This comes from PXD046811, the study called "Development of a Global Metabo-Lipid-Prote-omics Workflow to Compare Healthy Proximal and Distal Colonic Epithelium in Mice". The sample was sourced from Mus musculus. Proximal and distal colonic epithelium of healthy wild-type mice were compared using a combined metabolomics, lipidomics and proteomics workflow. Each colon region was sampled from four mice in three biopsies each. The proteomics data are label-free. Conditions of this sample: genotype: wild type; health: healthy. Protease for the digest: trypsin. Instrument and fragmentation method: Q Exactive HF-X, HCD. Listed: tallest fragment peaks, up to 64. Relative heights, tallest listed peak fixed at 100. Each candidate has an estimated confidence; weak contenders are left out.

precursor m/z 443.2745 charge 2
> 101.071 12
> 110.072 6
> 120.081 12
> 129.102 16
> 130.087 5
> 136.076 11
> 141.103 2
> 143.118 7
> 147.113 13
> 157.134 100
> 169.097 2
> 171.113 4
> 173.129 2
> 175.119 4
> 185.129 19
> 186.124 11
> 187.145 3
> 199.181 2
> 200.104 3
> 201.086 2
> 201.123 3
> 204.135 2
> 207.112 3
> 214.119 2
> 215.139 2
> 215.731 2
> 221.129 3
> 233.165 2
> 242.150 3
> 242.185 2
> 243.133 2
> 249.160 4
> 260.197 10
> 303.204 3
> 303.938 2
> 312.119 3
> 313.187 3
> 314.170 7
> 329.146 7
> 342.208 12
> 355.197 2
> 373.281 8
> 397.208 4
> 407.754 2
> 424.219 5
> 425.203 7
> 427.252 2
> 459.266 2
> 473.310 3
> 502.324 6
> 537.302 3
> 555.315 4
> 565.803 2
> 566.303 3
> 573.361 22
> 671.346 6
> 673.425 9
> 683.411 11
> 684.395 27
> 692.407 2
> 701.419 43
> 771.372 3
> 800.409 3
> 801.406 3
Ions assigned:
147.113 y(1)
260.197 y(2)
373.281 y(3)
502.324 y(4)
573.361 y(5)
701.419 y(6)
407.754 y(7)^2+
185.129 b(2)
313.187 b(3)
129.102 y(1)-18
130.087 y(1)-17
242.185 y(2)-18
683.411 y(6)-18
684.395 y(6)-17
342.208 y(6)-18^2+
157.134 a(2)
200.104 int(QA)
201.086 int(AE)
215.139 int(EL-28)
242.150 int(IQ)
243.133 int(EL)
314.170 int(AEL)
329.146 int(QAE)
427.252 int(AELL)
101.071 imm(Q)
Putative IDs:
1. AIQAELLK (confident, 99%)
Modified residues: none | Molecular formula: C40H72N10O12 | Monoisotopic mass: 884.5331 Da | Explained intensity: 69% | Protein match: Peptidyl-prolyl cis-trans isomerase D (Ppid, Q9CR16) | Observed mass: 884.534 Da